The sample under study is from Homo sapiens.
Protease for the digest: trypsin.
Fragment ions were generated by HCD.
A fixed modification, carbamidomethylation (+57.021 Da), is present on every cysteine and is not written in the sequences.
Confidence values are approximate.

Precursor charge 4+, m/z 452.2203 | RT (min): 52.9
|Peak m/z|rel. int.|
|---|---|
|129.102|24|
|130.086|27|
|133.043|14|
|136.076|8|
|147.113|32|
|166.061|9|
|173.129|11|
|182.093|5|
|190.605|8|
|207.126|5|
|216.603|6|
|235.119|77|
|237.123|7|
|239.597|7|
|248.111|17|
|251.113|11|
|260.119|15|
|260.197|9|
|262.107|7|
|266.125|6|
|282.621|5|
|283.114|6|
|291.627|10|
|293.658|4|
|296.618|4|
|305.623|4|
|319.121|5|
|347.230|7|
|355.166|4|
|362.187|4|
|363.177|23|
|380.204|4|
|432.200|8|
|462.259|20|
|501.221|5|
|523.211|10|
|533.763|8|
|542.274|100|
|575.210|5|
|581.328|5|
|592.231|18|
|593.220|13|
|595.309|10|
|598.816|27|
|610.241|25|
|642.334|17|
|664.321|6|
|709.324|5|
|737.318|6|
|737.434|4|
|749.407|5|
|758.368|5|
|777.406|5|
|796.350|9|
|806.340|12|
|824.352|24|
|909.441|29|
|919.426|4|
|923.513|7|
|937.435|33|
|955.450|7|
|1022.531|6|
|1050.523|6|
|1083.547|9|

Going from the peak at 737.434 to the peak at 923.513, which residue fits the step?
The observed gap, 186.079, agrees with the residue mass of tryptophan (W), 186.079.

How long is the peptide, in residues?
Length: 14 residues.

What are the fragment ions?
129.10 is y1-H2O; 130.09 is y1-NH3; 133.04 is immonium C(cam); 147.11 is y1; 182.09 is b3(2+); 207.13 is a2; 235.12 is b2; 260.20 is y2; 262.11 is b4(2+); 266.13 is int. HQ; 296.62 is b5-H2O(2+); 305.62 is b5(2+); 347.23 is y3; 363.18 is b3; 462.26 is y7(2+); 523.21 is b4; 533.76 is y8-NH3(2+); 542.27 is y8(2+); 581.33 is y5; 592.23 is b5-H2O; 593.22 is b5-NH3; 598.82 is y9(2+); 610.24 is b5; 642.33 is y10(2+); 737.43 is y6; 923.51 is y7; 1083.55 is y8

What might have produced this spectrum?
PHQCSICWRSFSLK
Conf.: very high
Also possible: n/a

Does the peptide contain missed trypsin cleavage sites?
1, on the C-terminal side of R9.

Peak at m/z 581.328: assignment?
m/z: 581.328 | Ion: y5 | Description: the last 5 residues (SFSLK), charge 1+